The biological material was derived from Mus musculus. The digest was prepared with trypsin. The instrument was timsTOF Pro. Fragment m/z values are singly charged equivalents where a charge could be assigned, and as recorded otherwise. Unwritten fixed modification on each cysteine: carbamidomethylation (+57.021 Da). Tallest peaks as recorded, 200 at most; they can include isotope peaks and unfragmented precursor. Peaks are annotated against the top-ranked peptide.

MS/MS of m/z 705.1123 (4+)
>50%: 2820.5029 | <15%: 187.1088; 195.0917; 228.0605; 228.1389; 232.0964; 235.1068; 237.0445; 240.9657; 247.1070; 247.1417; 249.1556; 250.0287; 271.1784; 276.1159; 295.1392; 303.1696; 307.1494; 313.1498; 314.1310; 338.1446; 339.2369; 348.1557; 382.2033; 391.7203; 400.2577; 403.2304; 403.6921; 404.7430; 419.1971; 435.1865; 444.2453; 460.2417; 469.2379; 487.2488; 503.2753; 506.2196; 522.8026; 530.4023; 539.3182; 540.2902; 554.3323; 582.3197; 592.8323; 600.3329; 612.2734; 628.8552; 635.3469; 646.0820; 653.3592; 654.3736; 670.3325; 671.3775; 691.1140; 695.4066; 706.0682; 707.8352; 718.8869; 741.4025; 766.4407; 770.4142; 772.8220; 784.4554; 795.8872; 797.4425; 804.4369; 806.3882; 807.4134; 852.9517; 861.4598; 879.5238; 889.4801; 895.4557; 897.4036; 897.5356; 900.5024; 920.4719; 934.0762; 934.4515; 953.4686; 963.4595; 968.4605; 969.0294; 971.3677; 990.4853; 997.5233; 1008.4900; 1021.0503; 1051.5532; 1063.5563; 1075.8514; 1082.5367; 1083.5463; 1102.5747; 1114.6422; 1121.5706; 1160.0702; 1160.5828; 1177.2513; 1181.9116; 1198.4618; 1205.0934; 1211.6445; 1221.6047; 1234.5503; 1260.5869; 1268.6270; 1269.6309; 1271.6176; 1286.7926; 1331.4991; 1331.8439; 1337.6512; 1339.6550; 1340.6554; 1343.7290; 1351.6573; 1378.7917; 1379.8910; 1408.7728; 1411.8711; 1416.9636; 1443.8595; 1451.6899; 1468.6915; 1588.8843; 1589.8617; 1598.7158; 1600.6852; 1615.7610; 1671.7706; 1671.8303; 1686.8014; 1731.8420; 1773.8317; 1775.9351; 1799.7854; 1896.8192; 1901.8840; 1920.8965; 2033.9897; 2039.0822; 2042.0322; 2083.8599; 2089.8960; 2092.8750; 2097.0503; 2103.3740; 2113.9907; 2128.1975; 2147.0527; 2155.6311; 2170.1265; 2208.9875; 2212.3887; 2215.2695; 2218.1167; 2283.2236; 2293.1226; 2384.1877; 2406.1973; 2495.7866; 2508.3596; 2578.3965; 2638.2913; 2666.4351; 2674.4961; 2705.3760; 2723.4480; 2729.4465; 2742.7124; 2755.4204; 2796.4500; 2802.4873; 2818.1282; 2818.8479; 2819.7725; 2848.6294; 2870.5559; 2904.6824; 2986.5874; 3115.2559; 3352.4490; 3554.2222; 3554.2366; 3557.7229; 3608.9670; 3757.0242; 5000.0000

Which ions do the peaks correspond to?
403.2304 = y(3) +VER | 540.2902 = y(4) +H | 806.3882 = y(6) +HE | 403.6921 = y(6)^2 | 460.2417 = y(7)^2 +I | 1082.5367 = y(8) +Y | 1268.6270 = y(9) +W | 1339.6550 = y(10) +A | 670.3325 = y(10)^2 | 1468.6915 = y(11) +E | 1615.7610 = y(12) +F | 1686.8014 = y(13) +A | 1773.8317 = y(14) +S | 1920.8965 = y(15) +F | 2033.9897 = y(16) +L | 2147.0527 = y(17) +L | 2218.1167 = y(18) +A | 1160.0702 = y(19)^2 +T | 2406.1973 = y(20) +S | 600.3329 = b(7) | 671.3775 = b(8) +A | 784.4554 = b(9) +L | 897.5356 = b(10) +L | 1598.7158 = y(12)-NH3 | 1008.4900 = y(16)-H2O^2 | 582.3197 = b(7)-H2O | 653.3592 = b(8)-H2O | 766.4407 = b(9)-H2O | 879.5238 = b(10)-H2O | 348.1557 = int AFE | 435.1865 = int SAFE | 1083.5463 = y(8) iso1 | 1269.6309 = y(9) iso1

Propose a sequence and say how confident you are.
ALGGLSTALLFSAFEAWYIHEHVER
Est. probability: 0.99
Other contenders: none in contention

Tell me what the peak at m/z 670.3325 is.
You are looking at y(10)^2 at m/z 670.3325, which corresponds to the last 10 residues (AWYIHEHVER), charge 2+.